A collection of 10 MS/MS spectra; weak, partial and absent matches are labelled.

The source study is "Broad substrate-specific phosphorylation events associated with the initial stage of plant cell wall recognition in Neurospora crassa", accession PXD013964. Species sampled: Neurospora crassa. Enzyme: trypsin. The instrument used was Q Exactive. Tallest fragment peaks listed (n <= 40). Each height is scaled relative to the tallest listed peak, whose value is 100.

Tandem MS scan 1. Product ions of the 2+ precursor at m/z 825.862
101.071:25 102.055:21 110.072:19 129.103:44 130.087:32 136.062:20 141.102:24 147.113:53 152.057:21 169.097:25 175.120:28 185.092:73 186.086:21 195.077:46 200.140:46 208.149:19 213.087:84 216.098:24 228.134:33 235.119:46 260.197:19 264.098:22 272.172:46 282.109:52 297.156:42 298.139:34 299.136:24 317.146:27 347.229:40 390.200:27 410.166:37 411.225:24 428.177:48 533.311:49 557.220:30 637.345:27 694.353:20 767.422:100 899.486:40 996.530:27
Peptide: [Acetyl]-S[Phospho]TSQETQPHWSLK (65%) / [Acetyl]-STS[Phospho]QETQPHWSLK (20%) / [Acetyl]-ST[Phospho]SQETQPHWSLK (15%)
Positional isomers that this scan does not fully resolve.
Peak labels (top candidate):
101.071:25(Imm-Q) 102.055:21(Imm-E) 110.072:19(Imm-H) 129.103:44(y1-H2O) 130.087:32(y1-NH3) 136.062:20(?) 141.102:24(?) 147.113:53(y1) 152.057:21(?) 169.097:25(?) 175.120:28(?) 185.092:73(?) 186.086:21(?) 195.077:46(?) 200.140:46(?) 208.149:19(?) 213.087:84(b2-H3PO4) 216.098:24(?) 228.134:33(?) 235.119:46(?) 260.197:19(y2) 264.098:22(?) 272.172:46(?) 282.109:52(?) 297.156:42(?) 298.139:34(?) 299.136:24(int. TSQ-H2O) 317.146:27(int. TSQ) 347.229:40(y3) 390.200:27(?) 410.166:37(?) 411.225:24(?) 428.177:48(b4-H3PO4) 533.311:49(y4) 557.220:30(b5-H3PO4) 637.345:27(?) 694.353:20(?) 767.422:100(y6) 899.486:40(?) 996.530:27(y8)

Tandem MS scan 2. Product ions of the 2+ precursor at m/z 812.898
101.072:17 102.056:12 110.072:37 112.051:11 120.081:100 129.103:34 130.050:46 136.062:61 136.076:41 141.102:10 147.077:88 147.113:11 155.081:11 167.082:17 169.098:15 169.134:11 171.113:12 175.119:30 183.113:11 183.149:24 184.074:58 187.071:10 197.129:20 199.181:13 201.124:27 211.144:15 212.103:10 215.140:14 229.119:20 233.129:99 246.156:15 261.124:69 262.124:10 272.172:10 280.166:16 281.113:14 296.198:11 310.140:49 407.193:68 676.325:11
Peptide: LTVEGLDLS[Phospho]PLPYQ (90%)
Peak labels:
101.072:17(Imm-Q) 102.056:12(Imm-E) 110.072:37(?) 112.051:11(?) 120.081:100(?) 129.103:34(?) 130.050:46(y1-NH3) 136.062:61(?) 136.076:41(Imm-Y) 141.102:10(?) 147.077:88(y1) 147.113:11(?) 155.081:11(?) 167.082:17(?) 169.098:15(?) 169.134:11(?) 171.113:12(?) 175.119:30(?) 183.113:11(?) 183.149:24(?) 184.074:58(?) 187.071:10(?) 197.129:20(b2-H2O) 199.181:13(?) 201.124:27(?) 211.144:15(?) 212.103:10(?) 215.140:14(b2) 229.119:20(?) 233.129:99(?) 246.156:15(?) 261.124:69(?) 262.124:10(?) 272.172:10(?) 280.166:16(?) 281.113:14(?) 296.198:11(b3-H2O) 310.140:49(y2) 407.193:68(y3) 676.325:11(?)

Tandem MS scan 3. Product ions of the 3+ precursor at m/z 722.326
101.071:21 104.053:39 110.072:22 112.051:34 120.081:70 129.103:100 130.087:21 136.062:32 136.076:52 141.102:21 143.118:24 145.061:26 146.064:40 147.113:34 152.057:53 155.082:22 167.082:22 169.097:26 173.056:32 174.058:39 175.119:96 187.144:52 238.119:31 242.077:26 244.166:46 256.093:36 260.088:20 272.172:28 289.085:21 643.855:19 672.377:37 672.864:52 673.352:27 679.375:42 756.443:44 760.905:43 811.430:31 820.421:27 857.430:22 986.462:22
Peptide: DGSDATYATGRFS[Phospho]PTGVAGVR (80%) / DGSDATYAT[Phospho]GRFSPTGVAGVR (5%)
Positional isomers that this scan does not fully resolve.
Peak labels (top candidate):
101.071:21(?) 104.053:39(?) 110.072:22(?) 112.051:34(?) 120.081:70(Imm-F) 129.103:100(?) 130.087:21(?) 136.062:32(?) 136.076:52(Imm-Y) 141.102:21(?) 143.118:24(?) 145.061:26(a2) 146.064:40(?) 147.113:34(?) 152.057:53(?) 155.082:22(?) 167.082:22(?) 169.097:26(?) 173.056:32(b2) 174.058:39(?) 175.119:96(y1) 187.144:52(?) 238.119:31(?) 242.077:26(b3-H2O) 244.166:46(?) 256.093:36(?) 260.088:20(b3) 272.172:28(?) 289.085:21(?) 643.855:19(y13-H3PO4++) 672.377:37(?) 672.864:52(?) 673.352:27(?) 679.375:42(y14-H3PO4++) 756.443:44(y8) 760.905:43(y15-H3PO4++) 811.430:31(y16-H3PO4++) 820.421:27(?) 857.430:22(?) 986.462:22(?)

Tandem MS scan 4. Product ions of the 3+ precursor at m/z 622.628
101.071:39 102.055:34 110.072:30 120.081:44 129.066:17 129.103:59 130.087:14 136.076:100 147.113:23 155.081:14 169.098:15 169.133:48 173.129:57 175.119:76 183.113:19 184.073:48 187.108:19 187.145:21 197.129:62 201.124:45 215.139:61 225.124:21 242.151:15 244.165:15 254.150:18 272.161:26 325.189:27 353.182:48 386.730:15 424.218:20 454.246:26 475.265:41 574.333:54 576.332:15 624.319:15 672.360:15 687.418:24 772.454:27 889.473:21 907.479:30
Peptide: KGTVYEEEY[Phospho]LVNSVR (50%) / KGTVY[Phospho]EEEYLVNSVR (30%) / KGT[Phospho]VYEEEYLVNSVR (5%)
Positional isomers that this scan does not fully resolve.
Peak labels (top candidate):
101.071:39(?) 102.055:34(Imm-E) 110.072:30(?) 120.081:44(?) 129.066:17(?) 129.103:59(?) 130.087:14(?) 136.076:100(Imm-Y) 147.113:23(?) 155.081:14(?) 169.098:15(b2-NH3) 169.133:48(?) 173.129:57(?) 175.119:76(y1) 183.113:19(?) 184.073:48(?) 187.108:19(?) 187.145:21(?) 197.129:62(?) 201.124:45(?) 215.139:61(?) 225.124:21(?) 242.151:15(?) 244.165:15(?) 254.150:18(?) 272.161:26(?) 325.189:27(?) 353.182:48(?) 386.730:15(?) 424.218:20(?) 454.246:26(?) 475.265:41(y4) 574.333:54(y5) 576.332:15(?) 624.319:15(?) 672.360:15(?) 687.418:24(y6) 772.454:27(?) 889.473:21(?) 907.479:30(?)

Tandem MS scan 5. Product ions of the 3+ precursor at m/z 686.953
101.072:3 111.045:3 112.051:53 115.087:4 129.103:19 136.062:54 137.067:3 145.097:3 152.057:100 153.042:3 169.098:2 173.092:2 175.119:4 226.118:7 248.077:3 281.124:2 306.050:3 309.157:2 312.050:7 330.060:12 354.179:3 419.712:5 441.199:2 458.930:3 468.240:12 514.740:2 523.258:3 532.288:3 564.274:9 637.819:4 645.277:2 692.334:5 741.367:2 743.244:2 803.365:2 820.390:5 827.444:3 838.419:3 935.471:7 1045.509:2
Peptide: NPSSNY[Phospho]PSSPQQQGGTSSR (55%) / NPSSNYPSS[Phospho]PQQQGGTSSR (10%) / NPS[Phospho]SNYPSSPQQQGGTSSR (10%) / NPSS[Phospho]NYPSSPQQQGGTSSR (10%)
Positional isomers that this scan does not fully resolve.
Peak labels (top candidate):
101.072:3(Imm-Q) 111.045:3(?) 112.051:53(?) 115.087:4(?) 129.103:19(?) 136.062:54(?) 137.067:3(?) 145.097:3(?) 152.057:100(?) 153.042:3(?) 169.098:2(?) 173.092:2(?) 175.119:4(y1) 226.118:7(?) 248.077:3(?) 281.124:2(b3-H2O) 306.050:3(?) 309.157:2(?) 312.050:7(?) 330.060:12(?) 354.179:3(?) 419.712:5(?) 441.199:2(?) 458.930:3(?) 468.240:12(?) 514.740:2(y10-NH3++) 523.258:3(y10++) 532.288:3(?) 564.274:9(y6) 637.819:4(?) 645.277:2(?) 692.334:5(y7) 741.367:2(?) 743.244:2(b6) 803.365:2(y8-NH3) 820.390:5(y8) 827.444:3(?) 838.419:3(?) 935.471:7(?) 1045.509:2(y10)

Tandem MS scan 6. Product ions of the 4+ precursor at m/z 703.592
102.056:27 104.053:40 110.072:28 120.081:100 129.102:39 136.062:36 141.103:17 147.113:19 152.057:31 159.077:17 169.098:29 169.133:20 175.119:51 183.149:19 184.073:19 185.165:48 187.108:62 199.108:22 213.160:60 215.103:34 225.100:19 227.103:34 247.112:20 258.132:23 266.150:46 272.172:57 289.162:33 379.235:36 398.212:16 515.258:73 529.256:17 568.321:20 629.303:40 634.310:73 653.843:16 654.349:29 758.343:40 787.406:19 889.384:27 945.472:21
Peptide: VLVANSGPVNVST[Phospho]PEPPALMENPENR (45%) / VLVANSGPVNVS[Phospho]TPEPPALMENPENR (25%) / VLVANS[Phospho]GPVNVSTPEPPALMENPENR (20%)
Positional isomers that this scan does not fully resolve.
Peak labels (top candidate):
102.056:27(Imm-E) 104.053:40(Imm-M) 110.072:28(?) 120.081:100(?) 129.102:39(?) 136.062:36(?) 141.103:17(?) 147.113:19(?) 152.057:31(?) 159.077:17(?) 169.098:29(?) 169.133:20(?) 175.119:51(y1) 183.149:19(?) 184.073:19(?) 185.165:48(a2) 187.108:62(?) 199.108:22(?) 213.160:60(b2) 215.103:34(?) 225.100:19(?) 227.103:34(?) 247.112:20(?) 258.132:23(y4++) 266.150:46(int. PPA) 272.172:57(?) 289.162:33(y2) 379.235:36(int. PPAL) 398.212:16(?) 515.258:73(y4) 529.256:17(?) 568.321:20(?) 629.303:40(y5) 634.310:73(y11++) 653.843:16(?) 654.349:29(?) 758.343:40(y6) 787.406:19(?) 889.384:27(y7) 945.472:21(?)

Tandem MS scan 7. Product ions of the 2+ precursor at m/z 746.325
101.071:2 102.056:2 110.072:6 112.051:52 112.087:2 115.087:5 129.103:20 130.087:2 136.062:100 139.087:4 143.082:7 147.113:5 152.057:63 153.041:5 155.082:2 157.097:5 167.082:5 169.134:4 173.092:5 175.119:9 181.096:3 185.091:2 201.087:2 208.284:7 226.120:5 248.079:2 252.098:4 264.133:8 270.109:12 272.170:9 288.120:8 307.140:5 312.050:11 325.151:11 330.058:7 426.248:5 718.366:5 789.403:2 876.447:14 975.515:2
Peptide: EASMVS[Phospho]TASSNVTK (25%) / EASMVST[Phospho]ASSNVTK (20%) / EASMVSTASS[Phospho]NVTK (20%) / EASMVSTAS[Phospho]SNVTK (15%)
Positional isomers that this scan does not fully resolve.
Peak labels (top candidate):
101.071:2(?) 102.056:2(a1) 110.072:6(?) 112.051:52(?) 112.087:2(?) 115.087:5(?) 129.103:20(y1-H2O) 130.087:2(y1-NH3) 136.062:100(?) 139.087:4(?) 143.082:7(?) 147.113:5(y1) 152.057:63(?) 153.041:5(?) 155.082:2(?) 157.097:5(?) 167.082:5(?) 169.134:4(?) 173.092:5(a2) 175.119:9(?) 181.096:3(?) 185.091:2(?) 201.087:2(b2) 208.284:7(?) 226.120:5(?) 248.079:2(?) 252.098:4(?) 264.133:8(?) 270.109:12(b3-H2O) 272.170:9(?) 288.120:8(b3) 307.140:5(?) 312.050:11(?) 325.151:11(?) 330.058:7(?) 426.248:5(?) 718.366:5(?) 789.403:2(y8-H2O) 876.447:14(y9-H3PO4) 975.515:2(y10-H3PO4)

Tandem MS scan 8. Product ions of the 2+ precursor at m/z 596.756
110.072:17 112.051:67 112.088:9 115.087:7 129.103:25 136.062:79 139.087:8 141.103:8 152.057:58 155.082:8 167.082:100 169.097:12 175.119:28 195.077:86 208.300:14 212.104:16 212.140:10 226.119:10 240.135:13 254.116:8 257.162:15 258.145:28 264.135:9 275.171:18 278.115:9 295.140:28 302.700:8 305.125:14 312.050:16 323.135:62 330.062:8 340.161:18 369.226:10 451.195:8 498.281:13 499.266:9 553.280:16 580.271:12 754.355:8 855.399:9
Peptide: AS[Phospho]VTSNGSSFR (65%) / ASVT[Phospho]SNGSSFR (20%)
Positional isomers that this scan does not fully resolve.
Peak labels (top candidate):
110.072:17(?) 112.051:67(?) 112.088:9(Imm-R-NH3) 115.087:7(?) 129.103:25(?) 136.062:79(?) 139.087:8(?) 141.103:8(?) 152.057:58(?) 155.082:8(?) 167.082:100(?) 169.097:12(?) 175.119:28(y1) 195.077:86(?) 208.300:14(?) 212.104:16(?) 212.140:10(?) 226.119:10(?) 240.135:13(b3-H3PO4) 254.116:8(?) 257.162:15(?) 258.145:28(?) 264.135:9(?) 275.171:18(?) 278.115:9(?) 295.140:28(?) 302.700:8(?) 305.125:14(?) 312.050:16(?) 323.135:62(?) 330.062:8(?) 340.161:18(?) 369.226:10(?) 451.195:8(?) 498.281:13(?) 499.266:9(?) 553.280:16(y5) 580.271:12(?) 754.355:8(y7) 855.399:9(y8)

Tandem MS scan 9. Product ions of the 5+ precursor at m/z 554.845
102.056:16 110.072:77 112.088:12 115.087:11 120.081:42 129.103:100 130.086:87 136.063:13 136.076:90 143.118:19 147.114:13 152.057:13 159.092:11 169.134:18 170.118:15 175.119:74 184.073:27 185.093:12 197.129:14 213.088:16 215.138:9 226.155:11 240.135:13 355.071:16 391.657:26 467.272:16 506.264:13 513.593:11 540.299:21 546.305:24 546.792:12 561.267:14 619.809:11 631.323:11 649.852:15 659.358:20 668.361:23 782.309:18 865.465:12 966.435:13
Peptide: GLS[Phospho]PSYNNADDEENNHHASRPPLR (55%)
Peak labels:
102.056:16(Imm-E) 110.072:77(Imm-H) 112.088:12(Imm-R-NH3) 115.087:11(?) 120.081:42(?) 129.103:100(?) 130.086:87(?) 136.063:13(?) 136.076:90(Imm-Y) 143.118:19(a2) 147.114:13(?) 152.057:13(?) 159.092:11(?) 169.134:18(?) 170.118:15(?) 175.119:74(y1) 184.073:27(?) 185.093:12(?) 197.129:14(?) 213.088:16(?) 215.138:9(?) 226.155:11(?) 240.135:13(b3-H3PO4) 355.071:16(?) 391.657:26(?) 467.272:16(y8++) 506.264:13(?) 513.593:11(?) 540.299:21(?) 546.305:24(?) 546.792:12(?) 561.267:14(?) 619.809:11(?) 631.323:11(?) 649.852:15(y11++) 659.358:20(?) 668.361:23(?) 782.309:18(?) 865.465:12(?) 966.435:13(?)

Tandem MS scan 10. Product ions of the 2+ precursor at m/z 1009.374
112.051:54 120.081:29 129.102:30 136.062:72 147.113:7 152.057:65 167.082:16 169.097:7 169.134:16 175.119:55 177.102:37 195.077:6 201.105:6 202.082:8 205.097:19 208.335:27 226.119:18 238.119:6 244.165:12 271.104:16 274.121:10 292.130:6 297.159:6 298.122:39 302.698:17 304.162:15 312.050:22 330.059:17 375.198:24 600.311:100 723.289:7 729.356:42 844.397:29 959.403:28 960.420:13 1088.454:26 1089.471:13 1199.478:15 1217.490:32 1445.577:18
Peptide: GFSNS[Phospho]PMEEDDEPQAER (98%)
Peak labels:
112.051:54(?) 120.081:29(Imm-F) 129.102:30(?) 136.062:72(?) 147.113:7(?) 152.057:65(?) 167.082:16(?) 169.097:7(?) 169.134:16(?) 175.119:55(y1) 177.102:37(a2) 195.077:6(?) 201.105:6(?) 202.082:8(int. SN) 205.097:19(b2) 208.335:27(?) 226.119:18(int. PQ) 238.119:6(?) 244.165:12(?) 271.104:16(?) 274.121:10(b3-H2O) 292.130:6(b3) 297.159:6(?) 298.122:39(?) 302.698:17(?) 304.162:15(y2) 312.050:22(?) 330.059:17(?) 375.198:24(y3) 600.311:100(y5) 723.289:7(y12++) 729.356:42(y6) 844.397:29(?) 959.403:28(y8) 960.420:13(?) 1088.454:26(y9) 1089.471:13(?) 1199.478:15(y10-H2O) 1217.490:32(y10) 1445.577:18(y12)